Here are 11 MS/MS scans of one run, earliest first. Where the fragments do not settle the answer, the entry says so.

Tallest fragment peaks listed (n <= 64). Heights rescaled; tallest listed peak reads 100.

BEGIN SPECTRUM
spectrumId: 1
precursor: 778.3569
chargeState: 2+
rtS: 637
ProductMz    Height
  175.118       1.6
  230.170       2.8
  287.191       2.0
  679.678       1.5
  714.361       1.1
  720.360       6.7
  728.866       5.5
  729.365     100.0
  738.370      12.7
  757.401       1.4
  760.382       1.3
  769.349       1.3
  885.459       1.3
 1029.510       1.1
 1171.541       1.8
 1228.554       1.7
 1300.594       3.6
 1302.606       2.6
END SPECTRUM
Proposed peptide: (tmt)-GPSSAQQGSGQS(ph)R - 0.80; alternatively (tmt)-GPSSAQQGS(ph)GQSR - 0.10
Species: Danio rerio
Assignments, taking the likeliest candidate: 175.118 is y1, 230.170 is whole tag, 287.191 is b1, 729.365 is p-H3PO4++, 757.401 is b6, 769.349 is p-H2O++, 885.459 is b7, 1029.510 is b9, 1171.541 is y12-H3PO4

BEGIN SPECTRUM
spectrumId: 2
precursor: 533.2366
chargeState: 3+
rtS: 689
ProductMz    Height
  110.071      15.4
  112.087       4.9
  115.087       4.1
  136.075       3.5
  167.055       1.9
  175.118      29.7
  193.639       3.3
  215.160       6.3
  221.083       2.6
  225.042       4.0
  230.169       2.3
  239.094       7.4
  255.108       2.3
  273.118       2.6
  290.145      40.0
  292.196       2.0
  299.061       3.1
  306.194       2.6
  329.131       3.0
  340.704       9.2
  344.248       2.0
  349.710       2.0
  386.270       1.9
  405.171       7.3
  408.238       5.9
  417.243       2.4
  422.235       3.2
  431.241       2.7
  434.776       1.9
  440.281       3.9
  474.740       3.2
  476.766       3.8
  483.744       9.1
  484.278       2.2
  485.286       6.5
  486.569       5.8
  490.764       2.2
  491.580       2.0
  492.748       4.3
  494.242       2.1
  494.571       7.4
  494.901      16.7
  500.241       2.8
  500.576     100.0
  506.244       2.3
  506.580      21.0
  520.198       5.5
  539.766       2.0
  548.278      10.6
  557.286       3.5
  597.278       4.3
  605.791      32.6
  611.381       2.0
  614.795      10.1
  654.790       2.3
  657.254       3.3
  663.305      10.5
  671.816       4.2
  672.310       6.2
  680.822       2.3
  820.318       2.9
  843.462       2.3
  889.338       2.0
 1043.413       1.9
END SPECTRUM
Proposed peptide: (tmt)-RAPGS(ph)YHDDDR - 0.99
Modified residues: a TMT 6/10/11-plex tag on the N-terminus and phosphorylation on S5
Species: Danio rerio
Assignments: 110.071 is imm H, 112.087 is imm R-NH3, 136.075 is imm Y, 175.118 is y1, 193.639 is b1++, 230.169 is whole tag, 273.118 is y2-NH3, 290.145 is y2, 306.194 is b4++, 329.131 is y5++, 340.704 is b5-H3PO4++, 386.270 is b1, 405.171 is y3, 422.235 is b6-H3PO4++, 440.281 is b2-NH3, 490.764 is b7-H3PO4++, 500.576 is p-H3PO4+++, 520.198 is y4, 548.278 is b8-H3PO4++, 605.791 is b9-H3PO4++, 611.381 is b4, 657.254 is y5, 663.305 is b10-H3PO4++, 820.318 is y6, 843.462 is b6-H3PO4, 889.338 is y7-H3PO4, 1043.413 is y9-H3PO4

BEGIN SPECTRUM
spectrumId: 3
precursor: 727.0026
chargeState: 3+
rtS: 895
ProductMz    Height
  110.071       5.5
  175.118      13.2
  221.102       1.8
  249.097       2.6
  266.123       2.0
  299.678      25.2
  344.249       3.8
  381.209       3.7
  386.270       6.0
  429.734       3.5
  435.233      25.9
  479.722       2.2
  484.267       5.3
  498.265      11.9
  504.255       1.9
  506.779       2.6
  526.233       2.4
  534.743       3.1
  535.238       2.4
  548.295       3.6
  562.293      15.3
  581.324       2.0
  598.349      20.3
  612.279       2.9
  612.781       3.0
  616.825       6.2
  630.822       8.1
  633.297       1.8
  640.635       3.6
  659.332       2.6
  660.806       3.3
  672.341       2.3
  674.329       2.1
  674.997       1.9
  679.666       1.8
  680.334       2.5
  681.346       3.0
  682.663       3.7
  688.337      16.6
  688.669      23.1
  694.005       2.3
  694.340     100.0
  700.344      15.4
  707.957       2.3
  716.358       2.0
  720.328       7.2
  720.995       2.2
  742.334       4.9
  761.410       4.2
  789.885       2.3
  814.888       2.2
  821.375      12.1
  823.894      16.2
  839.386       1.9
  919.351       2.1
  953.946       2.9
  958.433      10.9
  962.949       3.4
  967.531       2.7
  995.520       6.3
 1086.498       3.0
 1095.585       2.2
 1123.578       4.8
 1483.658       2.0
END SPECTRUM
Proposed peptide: (tmt)-RPDYPHQHTSES(ph)PYR - 0.98
Modified residues: a TMT 6/10/11-plex tag on the N-terminus and phosphorylation on S12
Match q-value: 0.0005
Species: Danio rerio
Assignments: 110.071 is imm H, 175.118 is y1, 266.123 is internal HQ, 299.678 is b3++, 381.209 is b4++, 386.270 is b1, 429.734 is b5++, 435.233 is y3, 479.722 is y8-H3PO4++, 498.265 is b6++, 504.255 is y4-H3PO4, 562.293 is b7++, 581.324 is b3-NH3, 598.349 is b3, 612.279 is y10-H3PO4++, 612.781 is y10-H3PO4++ 13C, 630.822 is b8++, 633.297 is y5-H3PO4, 660.806 is y11-H3PO4++, 672.341 is b9-H2O++, 681.346 is b9++, 694.340 is p-H3PO4+++, 720.328 is y6-H3PO4, 720.995 is p-H2O+++, 742.334 is y12-H3PO4++, 761.410 is b4, 821.375 is y7-H3PO4, 823.894 is b12-H3PO4++, 919.351 is y7, 953.946 is b14-H3PO4++, 958.433 is y8-H3PO4, 967.531 is a6, 995.520 is b6, 1086.498 is y9-H3PO4, 1095.585 is a7, 1123.578 is b7, 1483.658 is y12-H3PO4

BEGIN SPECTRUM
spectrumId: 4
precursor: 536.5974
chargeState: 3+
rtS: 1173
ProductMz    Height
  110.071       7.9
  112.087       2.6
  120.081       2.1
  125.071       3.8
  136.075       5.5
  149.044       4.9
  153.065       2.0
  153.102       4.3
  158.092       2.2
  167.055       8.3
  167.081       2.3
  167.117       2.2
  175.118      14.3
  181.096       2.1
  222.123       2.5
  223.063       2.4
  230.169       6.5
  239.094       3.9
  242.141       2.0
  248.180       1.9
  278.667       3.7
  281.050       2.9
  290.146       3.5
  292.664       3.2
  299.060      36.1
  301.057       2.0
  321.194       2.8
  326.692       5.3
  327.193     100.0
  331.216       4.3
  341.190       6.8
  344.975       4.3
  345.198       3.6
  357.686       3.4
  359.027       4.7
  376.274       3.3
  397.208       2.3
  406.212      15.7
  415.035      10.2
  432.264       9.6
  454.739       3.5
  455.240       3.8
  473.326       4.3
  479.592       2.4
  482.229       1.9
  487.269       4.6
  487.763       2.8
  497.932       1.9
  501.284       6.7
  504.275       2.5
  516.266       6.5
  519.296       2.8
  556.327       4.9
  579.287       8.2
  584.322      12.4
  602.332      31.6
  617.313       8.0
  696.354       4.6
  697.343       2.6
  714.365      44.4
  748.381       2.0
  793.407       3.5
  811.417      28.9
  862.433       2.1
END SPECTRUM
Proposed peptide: (tmt)-TTST(ph)PPPTGFHR - 0.90; alternatively (tmt)-TTS(ph)TPPPTGFHR - 0.10
Modified residues: a TMT 6/10/11-plex tag on the N-terminus and phosphorylation on T4
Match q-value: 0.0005
Species: Danio rerio
Assignments, taking the likeliest candidate: 110.071 is imm H, 112.087 is imm R-NH3, 120.081 is imm F, 158.092 is y1-NH3, 175.118 is y1, 230.169 is whole tag, 331.216 is b1, 357.686 is y6++, 397.208 is y7-H2O++, 406.212 is y7++, 432.264 is b2, 454.739 is y8++, 455.240 is y8++ 13C, 501.284 is b3-H2O, 516.266 is y4, 519.296 is b3, 602.332 is b4-H3PO4, 617.313 is y5, 696.354 is y6-H2O, 697.343 is y6-NH3, 714.365 is y6, 793.407 is y7-H2O, 811.417 is y7

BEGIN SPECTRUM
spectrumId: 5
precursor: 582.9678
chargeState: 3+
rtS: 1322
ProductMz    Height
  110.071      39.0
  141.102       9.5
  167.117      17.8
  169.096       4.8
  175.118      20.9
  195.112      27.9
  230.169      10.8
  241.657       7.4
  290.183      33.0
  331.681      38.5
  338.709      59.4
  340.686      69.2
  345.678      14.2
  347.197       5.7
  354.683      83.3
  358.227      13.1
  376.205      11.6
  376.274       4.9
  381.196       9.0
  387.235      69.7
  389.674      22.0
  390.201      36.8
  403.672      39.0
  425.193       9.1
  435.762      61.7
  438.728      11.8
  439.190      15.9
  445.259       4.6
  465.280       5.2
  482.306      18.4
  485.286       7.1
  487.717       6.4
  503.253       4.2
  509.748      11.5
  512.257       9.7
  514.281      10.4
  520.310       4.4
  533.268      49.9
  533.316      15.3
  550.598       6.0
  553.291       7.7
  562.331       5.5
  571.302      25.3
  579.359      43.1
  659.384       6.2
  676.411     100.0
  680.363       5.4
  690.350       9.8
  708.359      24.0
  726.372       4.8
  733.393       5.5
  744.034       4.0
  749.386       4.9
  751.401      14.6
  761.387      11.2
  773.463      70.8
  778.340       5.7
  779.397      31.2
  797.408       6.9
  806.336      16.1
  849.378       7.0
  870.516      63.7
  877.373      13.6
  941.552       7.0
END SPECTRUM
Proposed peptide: (tmt)-QSS(ph)GHAPPPPPPLR - 0.90; alternatively (tmt)-QS(ph)SGHAPPPPPPLR - 0.05
Modified residues: a TMT 6/10/11-plex tag on the N-terminus and phosphorylation on S3
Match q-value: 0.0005
Species: Danio rerio
Assignments, taking the likeliest candidate: 110.071 is imm H, 141.102 is internal AP-CO, 167.117 is internal PP-CO, 169.096 is internal AP, 175.118 is y1, 195.112 is internal PP, 230.169 is whole tag, 241.657 is y4++, 290.183 is y5++, 338.709 is y6++, 354.683 is b5-H3PO4++, 358.227 is b1, 387.235 is y7++, 390.201 is b6-H3PO4++, 403.672 is b5++, 435.762 is y8++, 438.728 is b7-H3PO4++, 439.190 is b6++, 445.259 is b2, 465.280 is y4-NH3, 482.306 is y4, 487.717 is b7++, 514.281 is b3-H3PO4, 562.331 is y5-NH3, 571.302 is b4-H3PO4, 579.359 is y5, 659.384 is y6-NH3, 676.411 is y6, 708.359 is b5-H3PO4, 773.463 is y7, 778.340 is a5, 779.397 is b6-H3PO4, 806.336 is b5, 849.378 is a6, 870.516 is y8, 877.373 is b6, 941.552 is y9

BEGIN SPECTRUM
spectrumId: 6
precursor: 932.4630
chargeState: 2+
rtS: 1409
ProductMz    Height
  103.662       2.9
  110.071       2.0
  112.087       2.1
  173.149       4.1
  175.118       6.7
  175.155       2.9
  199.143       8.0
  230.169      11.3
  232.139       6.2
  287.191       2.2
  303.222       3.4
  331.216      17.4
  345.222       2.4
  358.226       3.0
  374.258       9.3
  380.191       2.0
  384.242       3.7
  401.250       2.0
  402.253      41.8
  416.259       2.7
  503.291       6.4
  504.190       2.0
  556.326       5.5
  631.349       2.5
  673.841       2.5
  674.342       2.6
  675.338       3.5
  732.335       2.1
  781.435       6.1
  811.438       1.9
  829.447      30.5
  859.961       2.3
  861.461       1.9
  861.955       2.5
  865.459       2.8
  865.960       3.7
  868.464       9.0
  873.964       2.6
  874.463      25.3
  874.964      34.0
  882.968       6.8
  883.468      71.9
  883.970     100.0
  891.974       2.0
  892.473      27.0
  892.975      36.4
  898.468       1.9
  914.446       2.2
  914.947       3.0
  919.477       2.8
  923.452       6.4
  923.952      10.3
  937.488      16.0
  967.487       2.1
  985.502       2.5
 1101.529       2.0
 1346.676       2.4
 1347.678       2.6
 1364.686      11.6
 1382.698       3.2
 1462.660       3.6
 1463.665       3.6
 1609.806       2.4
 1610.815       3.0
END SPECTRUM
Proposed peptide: (tmt)-TAPGPQSS(ph)PTQSALGR - 0.99
Modified residues: a TMT 6/10/11-plex tag on the N-terminus and phosphorylation on S8
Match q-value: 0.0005
Species: Danio rerio
Assignments: 112.087 is imm R-NH3, 175.118 is y1, 230.169 is whole tag, 232.139 is y2, 303.222 is a1, 331.216 is b1, 345.222 is y3, 374.258 is a2, 380.191 is internal PGPQ, 384.242 is b2-H2O, 402.253 is b2, 416.259 is y4, 503.291 is y5, 556.326 is b4, 631.349 is y6, 781.435 is b6, 811.438 is y8-H2O, 829.447 is y8, 868.464 is b7, 883.468 is p-H3PO4++, 883.970 is p-H3PO4++ 13C, 898.468 is y9-H3PO4, 923.452 is p-H2O++, 923.952 is p-NH3++, 937.488 is b8-H3PO4, 985.502 is y10-H3PO4, 1364.686 is y14-H3PO4, 1462.660 is y14, 1463.665 is y14 13C

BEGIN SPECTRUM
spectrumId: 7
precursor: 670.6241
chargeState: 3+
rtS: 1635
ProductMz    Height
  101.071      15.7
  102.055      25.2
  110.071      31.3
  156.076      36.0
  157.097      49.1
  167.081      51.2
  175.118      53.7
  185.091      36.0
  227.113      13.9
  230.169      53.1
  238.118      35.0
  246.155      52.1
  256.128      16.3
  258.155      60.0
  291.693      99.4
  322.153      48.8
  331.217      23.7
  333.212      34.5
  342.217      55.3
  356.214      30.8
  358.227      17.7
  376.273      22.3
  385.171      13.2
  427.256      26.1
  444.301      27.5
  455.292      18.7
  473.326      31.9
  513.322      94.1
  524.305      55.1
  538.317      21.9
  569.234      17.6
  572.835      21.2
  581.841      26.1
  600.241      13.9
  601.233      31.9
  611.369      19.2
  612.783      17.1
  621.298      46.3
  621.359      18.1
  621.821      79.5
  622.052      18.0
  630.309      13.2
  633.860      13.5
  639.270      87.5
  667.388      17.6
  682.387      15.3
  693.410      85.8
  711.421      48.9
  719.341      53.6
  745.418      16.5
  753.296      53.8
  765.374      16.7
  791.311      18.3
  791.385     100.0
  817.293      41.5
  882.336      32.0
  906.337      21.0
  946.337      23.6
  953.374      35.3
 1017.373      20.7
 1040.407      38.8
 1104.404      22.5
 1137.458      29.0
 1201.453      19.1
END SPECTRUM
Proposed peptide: (tmt)-TLS(ph)PTPSAEGC(cam)YDM(ox)R - 0.98
Modified residues: a TMT 6/10/11-plex tag on the N-terminus, phosphorylation on S3, carbamidomethylation on C11 and oxidation on M14
Species: Danio rerio
Assignments: 102.055 is imm E, 175.118 is y1, 230.169 is whole tag, 238.118 is internal PSA-H2O, 256.128 is internal PSA, 258.155 is y2-CH4SO, 322.153 is y2, 331.217 is b1, 385.171 is internal PSAE, 444.301 is b2, 513.322 is b3-H3PO4, 569.234 is y10-CH4SO++, 600.241 is y4, 601.233 is y10++, 711.421 is b5-H3PO4, 753.296 is y6-CH4SO, 791.385 is b5-H2O, 817.293 is y6, 882.336 is y7-CH4SO, 946.337 is y7, 953.374 is y8-CH4SO, 1017.373 is y8, 1040.407 is y9-CH4SO, 1104.404 is y9, 1137.458 is y10-CH4SO, 1201.453 is y10

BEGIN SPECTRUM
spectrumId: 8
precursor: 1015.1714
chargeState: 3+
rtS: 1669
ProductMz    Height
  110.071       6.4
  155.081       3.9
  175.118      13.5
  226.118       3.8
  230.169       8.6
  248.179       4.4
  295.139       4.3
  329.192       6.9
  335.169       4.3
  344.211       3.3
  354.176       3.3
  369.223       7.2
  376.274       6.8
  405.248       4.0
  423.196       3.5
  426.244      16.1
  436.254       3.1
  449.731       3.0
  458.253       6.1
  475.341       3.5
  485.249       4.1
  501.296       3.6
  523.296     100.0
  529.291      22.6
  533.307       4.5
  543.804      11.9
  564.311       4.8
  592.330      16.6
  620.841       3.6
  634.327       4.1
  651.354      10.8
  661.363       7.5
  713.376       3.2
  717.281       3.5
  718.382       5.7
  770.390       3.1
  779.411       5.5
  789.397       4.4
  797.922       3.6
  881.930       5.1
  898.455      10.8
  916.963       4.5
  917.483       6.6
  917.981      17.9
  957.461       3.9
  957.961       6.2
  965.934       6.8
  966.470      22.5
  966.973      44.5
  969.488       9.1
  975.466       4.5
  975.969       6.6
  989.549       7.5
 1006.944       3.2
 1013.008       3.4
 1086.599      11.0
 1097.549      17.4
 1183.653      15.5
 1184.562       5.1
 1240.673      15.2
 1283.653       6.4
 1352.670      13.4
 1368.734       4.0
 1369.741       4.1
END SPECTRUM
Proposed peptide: (tmt)-NNAPSGQAQSVS(ph)PQQGPPPLQQPPPGR - 0.98
Modified residues: a TMT 6/10/11-plex tag on the N-terminus and phosphorylation on S12
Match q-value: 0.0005
Species: Danio rerio
Assignments: 155.081 is internal GP, 175.118 is y1, 226.118 is internal PQ, 230.169 is whole tag, 329.192 is y3, 344.211 is b1, 354.176 is internal PQQ, 405.248 is internal PPPL, 426.244 is y4, 436.254 is internal PPLQ, 458.253 is b2, 501.296 is a3, 523.296 is y5, 529.291 is b3, 533.307 is internal PPPLQ, 543.804 is y10++, 564.311 is internal PPLQQ, 592.330 is y11++, 620.841 is y12++, 634.327 is y6-NH3, 651.354 is y6, 661.363 is internal PPPLQQ, 713.376 is b5, 770.390 is b6, 779.411 is y7, 898.455 is b7, 969.488 is b8, 989.549 is y9, 1086.599 is y10, 1097.549 is b9, 1183.653 is y11, 1240.673 is y12, 1283.653 is b11, 1352.670 is b12-H3PO4, 1368.734 is y13, 1369.741 is y13 13C

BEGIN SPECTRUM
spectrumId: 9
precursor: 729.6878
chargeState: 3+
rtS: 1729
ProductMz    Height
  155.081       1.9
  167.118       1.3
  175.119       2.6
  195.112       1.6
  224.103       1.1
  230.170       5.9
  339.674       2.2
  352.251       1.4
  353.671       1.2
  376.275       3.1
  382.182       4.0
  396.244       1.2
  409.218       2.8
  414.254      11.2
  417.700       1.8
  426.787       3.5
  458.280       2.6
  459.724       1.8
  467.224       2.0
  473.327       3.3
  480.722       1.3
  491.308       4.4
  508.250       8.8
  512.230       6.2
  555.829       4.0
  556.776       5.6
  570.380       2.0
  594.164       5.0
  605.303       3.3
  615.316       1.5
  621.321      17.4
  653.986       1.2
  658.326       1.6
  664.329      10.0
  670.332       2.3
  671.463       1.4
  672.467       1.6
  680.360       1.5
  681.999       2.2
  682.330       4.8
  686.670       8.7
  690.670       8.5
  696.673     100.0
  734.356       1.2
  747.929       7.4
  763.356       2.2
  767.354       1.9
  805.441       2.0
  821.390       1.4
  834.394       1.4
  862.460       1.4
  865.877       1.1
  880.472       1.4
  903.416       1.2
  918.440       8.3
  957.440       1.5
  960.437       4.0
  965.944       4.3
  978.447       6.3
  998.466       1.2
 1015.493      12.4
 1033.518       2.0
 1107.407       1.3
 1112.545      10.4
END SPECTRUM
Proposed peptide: (tmt)-TT(ph)PPGASGPPPPSGGPNSFR - 0.85; alternatively (tmt)-T(ph)TPPGASGPPPPSGGPNSFR - 0.15
Modified residues: a TMT 6/10/11-plex tag on the N-terminus and phosphorylation on T2
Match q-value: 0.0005
Species: Danio rerio
Assignments, taking the likeliest candidate: 175.119 is y1, 230.170 is whole tag, 409.218 is y3, 414.254 is b2-H3PO4, 459.724 is y9++, 467.224 is internal PPGASG, 508.250 is y10++, 512.230 is b2, 556.776 is y11++, 605.303 is y12++, 734.356 is y7, 763.356 is b5, 821.390 is y8, 834.394 is b6, 880.472 is b8-H3PO4, 903.416 is b7-H2O, 918.440 is y9, 960.437 is b8-H2O, 978.447 is b8, 998.466 is y10-NH3, 1015.493 is y10, 1112.545 is y11

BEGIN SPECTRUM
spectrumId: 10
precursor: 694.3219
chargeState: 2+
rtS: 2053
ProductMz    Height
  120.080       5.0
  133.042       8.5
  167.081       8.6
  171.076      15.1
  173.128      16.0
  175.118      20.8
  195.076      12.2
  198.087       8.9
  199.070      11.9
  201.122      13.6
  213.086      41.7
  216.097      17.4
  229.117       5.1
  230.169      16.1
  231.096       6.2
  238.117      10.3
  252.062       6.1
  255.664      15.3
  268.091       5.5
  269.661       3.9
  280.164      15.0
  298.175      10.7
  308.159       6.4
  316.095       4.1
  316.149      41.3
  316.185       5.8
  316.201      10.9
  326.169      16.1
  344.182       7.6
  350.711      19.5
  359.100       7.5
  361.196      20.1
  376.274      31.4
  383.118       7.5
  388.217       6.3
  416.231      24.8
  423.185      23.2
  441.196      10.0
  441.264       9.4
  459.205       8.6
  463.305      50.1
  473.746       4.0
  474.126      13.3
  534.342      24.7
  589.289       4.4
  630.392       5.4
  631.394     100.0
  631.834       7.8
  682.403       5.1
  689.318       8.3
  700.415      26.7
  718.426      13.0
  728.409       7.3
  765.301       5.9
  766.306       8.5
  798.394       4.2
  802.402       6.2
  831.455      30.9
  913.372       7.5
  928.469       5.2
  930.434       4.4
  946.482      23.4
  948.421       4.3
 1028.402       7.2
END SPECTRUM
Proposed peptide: (ac)-TSLDMS(ph)PASK(tmt) - 0.99
Modified residues: acetylation on the N-terminus, phosphorylation on S6 and a TMT 6/10/11-plex tag on K10
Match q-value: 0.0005
Species: Danio rerio
Assignments: 173.128 is internal SL-CO, 201.122 is internal SL, 213.086 is b2-H2O, 229.117 is internal LD, 230.169 is whole tag, 231.096 is b2, 316.149 is internal SLD, 316.185 is a3, 326.169 is b3-H2O, 344.182 is b3, 350.711 is y5-H3PO4++, 376.274 is y1, 416.231 is y6-H3PO4++, 441.196 is b4-H2O, 459.205 is b4, 463.305 is y2, 473.746 is y7-H3PO4++, 534.342 is y3, 631.394 is y4, 700.415 is y5-H3PO4, 798.394 is y5, 831.455 is y6-H3PO4, 946.482 is y7-H3PO4

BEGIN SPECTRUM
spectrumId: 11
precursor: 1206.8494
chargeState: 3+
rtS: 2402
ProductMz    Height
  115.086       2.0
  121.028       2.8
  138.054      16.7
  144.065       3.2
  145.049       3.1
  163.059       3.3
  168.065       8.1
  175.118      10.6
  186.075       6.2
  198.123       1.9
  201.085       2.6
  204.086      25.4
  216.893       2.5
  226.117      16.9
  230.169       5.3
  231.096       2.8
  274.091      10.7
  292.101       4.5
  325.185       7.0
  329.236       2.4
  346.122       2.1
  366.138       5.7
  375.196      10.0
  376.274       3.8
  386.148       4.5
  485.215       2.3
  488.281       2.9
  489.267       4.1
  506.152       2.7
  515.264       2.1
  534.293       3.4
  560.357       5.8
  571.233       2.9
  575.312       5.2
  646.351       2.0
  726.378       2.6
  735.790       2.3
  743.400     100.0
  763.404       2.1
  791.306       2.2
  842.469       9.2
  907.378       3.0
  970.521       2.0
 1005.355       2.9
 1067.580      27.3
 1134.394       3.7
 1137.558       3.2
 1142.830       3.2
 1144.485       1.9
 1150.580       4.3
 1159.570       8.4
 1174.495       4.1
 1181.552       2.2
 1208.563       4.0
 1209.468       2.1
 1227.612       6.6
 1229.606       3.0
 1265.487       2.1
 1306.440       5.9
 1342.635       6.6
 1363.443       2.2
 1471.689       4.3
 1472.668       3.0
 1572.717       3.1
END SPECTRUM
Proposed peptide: (tmt)-VC(cam)S(ph)SM(ox)DEGDGPGSEAELTEDC(cam)PQVPASIAER - 0.45; alternatively (tmt)-VC(cam)SS(ph)M(ox)DEGDGPGSEAELTEDC(cam)PQVPASIAER - 0.45
Species: Danio rerio
Assignments, taking the likeliest candidate: 175.118 is y1, 198.123 is internal PQ-CO, 201.085 is internal EA, 226.117 is internal PQ, 230.169 is whole tag, 231.096 is internal TE, 325.185 is internal PQV, 329.236 is b1, 346.122 is internal TED, 375.196 is y3, 386.148 is internal C(cam)PQ, 485.215 is internal C(cam)PQV, 488.281 is y4, 489.267 is b2, 506.152 is internal TEDC(cam), 534.293 is y10++, 571.233 is internal PGSEAE, 575.312 is y5, 646.351 is y6, 726.378 is y7-NH3, 743.400 is y7, 842.469 is y8, 907.378 is b6-H3PO4, 970.521 is y9, 1005.355 is b6, 1067.580 is y10, 1134.394 is b7, 1227.612 is y11, 1265.487 is b10-H3PO4, 1306.440 is b9, 1342.635 is y12, 1471.689 is y13, 1572.717 is y14

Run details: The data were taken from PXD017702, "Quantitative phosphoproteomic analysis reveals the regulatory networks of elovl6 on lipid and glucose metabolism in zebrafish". Taxonomy: Danio rerio. enzyme=trypsin. MS/MS on Q Exactive Plus, fragmentation by HCD.